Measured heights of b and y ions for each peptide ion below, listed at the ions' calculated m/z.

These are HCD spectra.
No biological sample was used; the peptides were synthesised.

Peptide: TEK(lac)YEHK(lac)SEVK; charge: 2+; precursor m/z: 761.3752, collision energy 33
1091.537(100.0%)[y8] 646.330(87.4%)[y9++] 928.473(68.7%)[y7] 799.431(67.0%)[y6] 431.214(63.4%)[b3] 147.113(63.1%)[y1] 246.181(59.3%)[y2] 1291.653(47.9%)[y9] 662.372(40.9%)[y5] 1276.569(39.9%)[b9]
462.256(30.9%)[y4] 231.098(26.0%)[b2] 860.378(19.9%)[b6] 1060.495(19.6%)[b7] 1375.638(18.1%)[b10] 710.851(16.7%)[y10++] 1147.527(13.7%)[b8] 594.277(6.7%)[b4] 375.224(5.3%)[y3] 546.272(4.9%)[y8++]
574.267(3.9%)[b8++] 400.219(3.9%)[y6++] 638.788(3.8%)[b9++] 723.320(3.5%)[b5] 530.751(3.4%)[b7++]

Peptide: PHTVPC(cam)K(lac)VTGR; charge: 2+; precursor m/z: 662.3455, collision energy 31
235.119(100.0%)[b2] 336.167(11.7%)[b3] 346.663(8.5%)[b6++] 435.235(5.7%)[b4] 175.119(3.5%)[y1] 333.188(2.3%)[y3] 432.257(2.1%)[y4] 232.140(1.7%)[y2] 632.373(0.5%)[y5] 889.456(0.2%)[y7]
532.288(0.2%)[b5] 396.705(0.1%)[y6++] 1089.572(0.1%)[y9]

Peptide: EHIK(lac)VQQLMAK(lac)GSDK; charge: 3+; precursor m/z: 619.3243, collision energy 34
808.387(100.0%)[y7] 677.346(93.0%)[y6] 580.309(66.6%)[b4] 679.377(51.1%)[b5] 606.309(43.0%)[y5] 406.193(42.1%)[y4] 935.495(41.5%)[b7] 807.436(37.5%)[b6] 147.113(36.6%)[y1] 921.471(30.5%)[y8]
380.193(26.1%)[b3] 267.109(17.2%)[b2] 1048.579(14.9%)[b8] 404.222(14.5%)[b6++] 468.251(14.0%)[b7++] 349.172(10.5%)[y3] 262.140(10.0%)[y2] 290.658(8.0%)[b4++]

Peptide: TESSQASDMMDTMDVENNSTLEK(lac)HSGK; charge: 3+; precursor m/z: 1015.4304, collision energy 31
231.098(100.0%)[b2] 1286.634(40.7%)[y11] 1221.017(36.8%)[y21++] 1256.535(36.7%)[y22++] 318.130(34.4%)[b3] 708.342(31.2%)[y12++] 988.947(29.4%)[y17++] 428.225(28.8%)[y4] 1320.565(27.8%)[y23++] 931.433(25.1%)[y16++]
757.384(24.8%)[y6] 1407.597(23.9%)[y25++] 604.257(21.6%)[b6] 405.162(18.6%)[b4] 1058.548(18.0%)[y9] 628.341(16.8%)[y5] 291.166(16.1%)[y3] 815.389(15.8%)[y14++] 1172.591(15.2%)[y10] 147.113(13.0%)[y1]
1514.745(11.9%)[y13] 643.820(11.5%)[y11++] 870.468(11.4%)[y7] 971.516(9.0%)[y8] 937.357(8.7%)[b9] 1119.987(8.0%)[y19++] 1415.676(7.4%)[y12] 1177.501(7.4%)[y20++] 880.910(7.0%)[y15++] 204.134(5.1%)[y2]
1760.812(4.2%)[y15] 806.316(2.2%)[b8] 757.876(2.1%)[y13++] 1629.771(1.7%)[y14] 1449.589(1.5%)[b26++]

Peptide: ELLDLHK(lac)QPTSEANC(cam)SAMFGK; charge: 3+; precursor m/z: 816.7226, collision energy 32
351.203(100.0%)[y3] 204.134(97.7%)[y2] 243.134(76.7%)[b2] 147.113(69.1%)[y1] 921.504(48.4%)[b7] 482.243(48.2%)[y4] 1049.563(37.0%)[b8] 640.312(34.1%)[y6] 553.280(23.9%)[y5] 457.697(12.5%)[y8++]
361.198(10.1%)[b6++] 767.891(8.8%)[b13++] 525.285(3.9%)[b8++] 721.388(3.8%)[b6] 356.218(3.5%)[b3]

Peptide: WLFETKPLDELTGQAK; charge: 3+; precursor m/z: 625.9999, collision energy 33
1071.568(100.0%)[y10] 788.914(24.7%)[y14++] 504.278(17.4%)[y5] 147.113(15.9%)[y1] 300.171(14.3%)[b2] 861.431(10.8%)[y8] 617.362(10.7%)[y6] 403.230(10.3%)[y4] 600.335(9.5%)[y11++] 218.150(9.3%)[y2]
746.404(8.7%)[y7] 845.457(8.1%)[y15++] 536.288(7.7%)[y10++] 1199.663(6.8%)[y11] 715.380(6.7%)[y13++] 974.515(6.4%)[y9] 1300.711(6.0%)[y12] 650.859(5.4%)[y12++] 447.239(2.1%)[b3] 1429.753(2.1%)[y13]
346.208(1.9%)[y3]

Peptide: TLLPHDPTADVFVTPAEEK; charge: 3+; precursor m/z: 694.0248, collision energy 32
573.288(100.0%)[y5] 674.336(79.3%)[y6] 215.139(67.1%)[b2] 920.472(50.0%)[y8] 773.404(44.5%)[y7] 1061.526(43.1%)[b10] 1160.595(25.9%)[b11] 774.414(24.3%)[b7] 531.267(22.6%)[b10++] 677.362(21.8%)[b6]
147.113(18.9%)[y1] 276.155(16.7%)[y2] 328.223(14.4%)[b3] 287.148(9.0%)[y5++] 405.198(8.0%)[y3] 580.801(6.6%)[b11++] 603.306(6.4%)[y11++] 1307.663(6.1%)[b12] 562.335(4.8%)[b5] 337.671(4.0%)[y6++]
203.103(2.7%)[y3++] 1019.541(2.7%)[y9] 387.711(2.4%)[b7++] 476.235(2.3%)[y4] 1134.568(1.9%)[y10] 654.335(1.8%)[b12++] 460.740(1.6%)[y8++] 876.926(1.2%)[y16++] 702.356(1.0%)[y13++] 1403.705(0.7%)[y13]
1205.605(0.6%)[y11]

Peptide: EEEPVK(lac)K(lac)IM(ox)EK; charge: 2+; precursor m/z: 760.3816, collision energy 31
566.818(100.0%)[y8++] 936.507(44.8%)[y6] 736.391(40.8%)[y5] 423.191(38.7%)[y3] 259.092(35.8%)[b2] 1132.628(35.0%)[y8] 536.275(32.3%)[y4] 147.113(18.6%)[y1] 276.155(14.8%)[y2] 388.135(10.8%)[b3]
468.757(8.7%)[y6++] 1035.575(8.3%)[y7] 518.291(7.9%)[y7++] 1261.671(5.7%)[y9] 631.339(5.3%)[y9++] 984.488(3.0%)[b7] 1390.713(2.2%)[y10] 687.329(1.7%)[b10++] 784.372(1.1%)[b6]

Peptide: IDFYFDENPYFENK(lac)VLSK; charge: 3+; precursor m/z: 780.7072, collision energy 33
1036.567(100.0%)[y8] 889.499(55.2%)[y7] 234.145(51.9%)[y2] 229.118(45.5%)[b2] 347.229(40.8%)[y3] 1296.683(39.6%)[y10] 760.456(38.5%)[y6] 376.187(37.8%)[b3] 446.297(28.2%)[y4] 1044.431(22.8%)[b8]
1199.631(22.3%)[y9] 147.113(18.3%)[y1] 648.845(14.7%)[y10++] 646.413(14.6%)[y5] 539.250(10.7%)[b4] 930.388(9.2%)[b7] 801.345(9.1%)[b6] 686.318(6.1%)[b5] 1141.484(3.4%)[b9] 1410.726(3.3%)[y11]
518.787(2.6%)[y8++] 1304.547(1.5%)[b10] 705.867(1.4%)[y11++] 600.319(1.3%)[y9++] 323.710(1.1%)[y5++]

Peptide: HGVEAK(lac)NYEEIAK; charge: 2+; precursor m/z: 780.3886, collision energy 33
1229.543(100.0%)[b10] 195.088(98.3%)[b2] 218.150(81.8%)[y2] 808.395(53.1%)[b7] 147.113(51.3%)[y1] 694.352(46.0%)[b6] 1100.501(45.1%)[b9] 294.156(43.2%)[b3] 1422.711(39.8%)[y12] 423.199(36.2%)[b4]
971.458(34.0%)[b8] 486.233(32.3%)[b8++] 1266.621(27.3%)[y10] 494.236(26.1%)[b5] 331.234(24.9%)[y3] 1342.627(24.3%)[b11] 460.277(23.5%)[y4] 866.425(22.6%)[y7] 1365.690(22.4%)[y11] 1137.579(20.9%)[y9]
1413.664(18.0%)[b12] 589.319(15.7%)[y5] 1066.542(13.2%)[y8] 550.754(11.8%)[b9++] 752.383(8.7%)[y6] 347.680(7.1%)[b6++] 404.701(6.6%)[b7++] 615.275(3.0%)[b10++]